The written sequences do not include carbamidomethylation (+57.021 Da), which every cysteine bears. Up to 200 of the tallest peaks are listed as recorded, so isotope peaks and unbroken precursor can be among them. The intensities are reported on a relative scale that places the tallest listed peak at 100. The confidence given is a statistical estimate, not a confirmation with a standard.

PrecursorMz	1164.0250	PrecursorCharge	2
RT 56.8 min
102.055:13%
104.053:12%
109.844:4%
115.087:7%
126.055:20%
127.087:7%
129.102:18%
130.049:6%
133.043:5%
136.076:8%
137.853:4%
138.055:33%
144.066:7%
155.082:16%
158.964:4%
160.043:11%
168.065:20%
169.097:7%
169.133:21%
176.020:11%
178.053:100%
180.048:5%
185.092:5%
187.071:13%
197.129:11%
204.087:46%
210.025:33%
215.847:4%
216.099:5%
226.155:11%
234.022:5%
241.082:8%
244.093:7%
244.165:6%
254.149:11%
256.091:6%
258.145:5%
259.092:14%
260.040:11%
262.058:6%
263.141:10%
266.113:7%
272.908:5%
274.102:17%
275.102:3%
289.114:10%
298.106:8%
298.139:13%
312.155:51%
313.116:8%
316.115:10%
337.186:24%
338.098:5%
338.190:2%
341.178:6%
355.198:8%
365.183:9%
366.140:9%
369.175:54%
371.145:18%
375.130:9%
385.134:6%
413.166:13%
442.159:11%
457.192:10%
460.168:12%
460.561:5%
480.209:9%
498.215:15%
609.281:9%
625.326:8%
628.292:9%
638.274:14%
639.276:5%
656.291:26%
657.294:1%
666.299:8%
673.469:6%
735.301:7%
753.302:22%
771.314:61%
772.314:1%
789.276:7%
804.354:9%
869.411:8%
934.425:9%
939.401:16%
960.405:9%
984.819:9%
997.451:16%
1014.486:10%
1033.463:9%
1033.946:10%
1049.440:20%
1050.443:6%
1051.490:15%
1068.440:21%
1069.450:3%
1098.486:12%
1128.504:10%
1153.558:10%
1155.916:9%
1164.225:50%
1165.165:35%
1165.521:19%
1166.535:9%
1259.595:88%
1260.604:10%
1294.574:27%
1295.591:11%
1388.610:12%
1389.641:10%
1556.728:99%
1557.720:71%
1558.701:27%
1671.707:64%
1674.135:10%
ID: SGEEGPVDPAEPIREEENEMI
Certainty: fairly high
Theoretical neutral mass: 2326.0271 Da
Share of listed intensity explained: 42%
Backbone bonds with an ion: 9 of 20
Organism: Homo sapiens
Specificity: one end was not made by the enzyme
Order not fixed by the main ion series: S1-E3, E4-G5, P6-V7, P9-A10, P12-I13, R14-E19
Fragment annotation: 263.141 is y2 | 1049.440 is y8 | 1259.595 is y10 | 1388.610 is y11 | 1556.728 is y13 | 934.425 is y16 2+ | 274.102 is b3 | 460.168 is b5 | 656.291 is b7 | 771.314 is b8 | 939.401 is b10 | 1068.440 is b11 | 1098.486 is b20 2+ | 256.091 is b3-H2O | 385.134 is b4-H2O | 442.159 is b5-H2O | 638.274 is b7-H2O | 753.302 is b8-H2O | 628.292 is a7 | 254.149 is internal GPV | 298.139 is internal PAE | 312.155 is internal PVD | 316.115 is internal GEE | 369.175 is internal GPVD | 375.130 is internal NEM | 413.166 is internal EEGP | 609.281 is internal PVDPAE | 625.326 is internal PIREE | 102.055 is E immonium | 104.053 is M immonium | 639.276 is b7-H2O M+1 | 657.294 is b7 M+1 | 772.314 is b8 M+1 | 1050.443 is y8 M+1 | 1069.450 is b11 M+1 | 1260.604 is y10 M+1 | 1557.720 is y13 M+1

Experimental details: The sample originates from Homo sapiens. FACS-sorted organoid cells lysed in 6 M guanidine hydrochloride, freeze-thawed, dried, HLB solid-phase extraction, reduction and alkylation; nano-LC-MS/MS on Q Exactive Plus, label-free, searched with PEAKS (no enzyme). Recorded for this sample: strain: MLN-Venus human duodenal organoid line; material: FACS-sorted duodenal organoid cells; genotype: MLN-Venus reporter knock-in; medium: IF* organoid medium with Notch and MEK inhibitors (DAPT, PD0325901); extract: 6 M guanidine hydrochloride lysis, solid-phase extraction, reduced and alkylated. The enzyme used for digestion was trypsin.